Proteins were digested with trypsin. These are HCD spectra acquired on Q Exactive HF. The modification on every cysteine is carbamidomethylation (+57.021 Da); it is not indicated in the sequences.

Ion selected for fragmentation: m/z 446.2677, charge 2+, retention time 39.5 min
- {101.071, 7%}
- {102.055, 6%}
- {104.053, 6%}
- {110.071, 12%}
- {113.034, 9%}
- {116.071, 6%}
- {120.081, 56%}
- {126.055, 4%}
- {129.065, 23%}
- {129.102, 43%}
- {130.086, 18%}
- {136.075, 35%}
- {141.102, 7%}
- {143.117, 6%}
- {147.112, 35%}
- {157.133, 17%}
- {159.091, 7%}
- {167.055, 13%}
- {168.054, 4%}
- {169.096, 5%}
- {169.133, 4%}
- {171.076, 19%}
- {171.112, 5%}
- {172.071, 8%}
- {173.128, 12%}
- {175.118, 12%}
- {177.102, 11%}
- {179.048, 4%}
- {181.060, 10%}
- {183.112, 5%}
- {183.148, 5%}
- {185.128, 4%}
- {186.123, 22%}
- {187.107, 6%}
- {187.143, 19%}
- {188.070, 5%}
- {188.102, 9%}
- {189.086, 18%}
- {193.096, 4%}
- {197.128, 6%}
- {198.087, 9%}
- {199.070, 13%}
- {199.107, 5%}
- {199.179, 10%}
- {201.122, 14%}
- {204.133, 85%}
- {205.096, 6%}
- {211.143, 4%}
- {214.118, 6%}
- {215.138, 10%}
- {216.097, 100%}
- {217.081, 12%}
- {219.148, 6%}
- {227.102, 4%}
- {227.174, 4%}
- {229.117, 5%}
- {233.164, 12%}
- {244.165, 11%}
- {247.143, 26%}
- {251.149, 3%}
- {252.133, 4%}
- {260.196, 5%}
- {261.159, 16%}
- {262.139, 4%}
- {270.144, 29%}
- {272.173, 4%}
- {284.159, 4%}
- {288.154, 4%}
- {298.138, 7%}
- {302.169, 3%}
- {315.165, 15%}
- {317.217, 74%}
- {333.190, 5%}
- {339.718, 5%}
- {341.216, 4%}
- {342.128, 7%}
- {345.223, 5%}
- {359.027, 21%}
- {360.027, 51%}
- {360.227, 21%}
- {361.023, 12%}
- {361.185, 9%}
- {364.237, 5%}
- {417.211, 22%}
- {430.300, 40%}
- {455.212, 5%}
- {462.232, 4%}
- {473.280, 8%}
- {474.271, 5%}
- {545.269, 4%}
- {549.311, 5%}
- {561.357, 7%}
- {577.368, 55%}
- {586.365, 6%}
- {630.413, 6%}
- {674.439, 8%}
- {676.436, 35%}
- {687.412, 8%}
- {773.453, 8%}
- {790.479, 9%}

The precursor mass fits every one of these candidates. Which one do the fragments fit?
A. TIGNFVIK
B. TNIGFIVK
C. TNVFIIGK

Result: C, TNVFIIGK.

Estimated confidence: 0.99
Assigned peaks: {"y(1)+": 147.112, "y(2)+": 204.133, "y(3)+": 317.217, "y(4)+": 430.300, "y(5)+": 577.368, "y(6)+": 676.436, "y(7)+": 790.479, "b(2)+": 216.097, "b(3)+": 315.165, "b(4)+": 462.232, "y(1)-H2O+": 129.102, "y(1)-NH3+": 130.086, "y(2)-H2O+": 186.123, "y(2)-NH3+": 187.107, "y(7)-NH3+": 773.453, "b(2)-H2O+": 198.087, "b(2)-NH3+": 199.070, "b(3)-NH3+": 298.138, "a(2)+": 188.102, "int IG-CO": 143.117, "int IG": 171.112, "int II-CO": 199.179, "int NV": 214.118, "int VF-CO": 219.148, "int II": 227.174, "int FI-CO": 233.164, "int VF": 247.143, "int FI": 261.159, "int VFI": 360.227, "int NVF": 361.185, "int NVFI": 474.271, "imm F": 120.081}